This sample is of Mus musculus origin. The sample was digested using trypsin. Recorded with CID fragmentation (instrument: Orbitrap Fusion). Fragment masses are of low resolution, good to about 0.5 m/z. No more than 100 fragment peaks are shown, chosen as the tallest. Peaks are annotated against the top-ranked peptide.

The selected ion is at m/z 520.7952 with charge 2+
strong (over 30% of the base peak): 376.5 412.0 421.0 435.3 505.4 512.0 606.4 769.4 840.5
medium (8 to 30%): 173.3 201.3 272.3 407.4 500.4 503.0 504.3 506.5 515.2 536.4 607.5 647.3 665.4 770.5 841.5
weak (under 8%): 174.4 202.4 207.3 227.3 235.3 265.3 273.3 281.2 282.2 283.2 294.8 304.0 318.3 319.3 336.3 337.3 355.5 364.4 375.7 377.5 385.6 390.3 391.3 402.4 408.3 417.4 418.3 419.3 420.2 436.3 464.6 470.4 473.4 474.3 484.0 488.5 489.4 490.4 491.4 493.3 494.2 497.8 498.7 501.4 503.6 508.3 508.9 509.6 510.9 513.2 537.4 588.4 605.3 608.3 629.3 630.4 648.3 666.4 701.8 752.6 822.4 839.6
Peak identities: 376.5 is y1; 505.4 is y2; 606.4 is y3; 769.4 is y4; 840.5 is y5; 421.0 is y5^2+; 201.3 is b2; 272.3 is b3; 435.3 is b4; 536.4 is b5; 665.4 is b6; 417.4 is b4-18; 647.3 is b6-18; 173.3 is a2; 407.4 is a4; 512.0 is precursor-18^2+; 377.5 is y1 M+1; 418.3 is b4-18 M+1; 436.3 is b4 M+1; 506.5 is y2 M+1; 537.4 is b5 M+1; 607.5 is y3 M+1; 648.3 is b6-18 M+1; 666.4 is b6 M+1; 770.5 is y4 M+1; 841.5 is y5 M+1
Potential peptides:
1. TVAYTEK[+229.1629] | 0.99
Monoisotopic mass: 1039.5753 Da | Precursor error: +0.6 ppm | Intensity explained: 76% | Species: Mus musculus | Precursor neutral mass: 1039.576 Da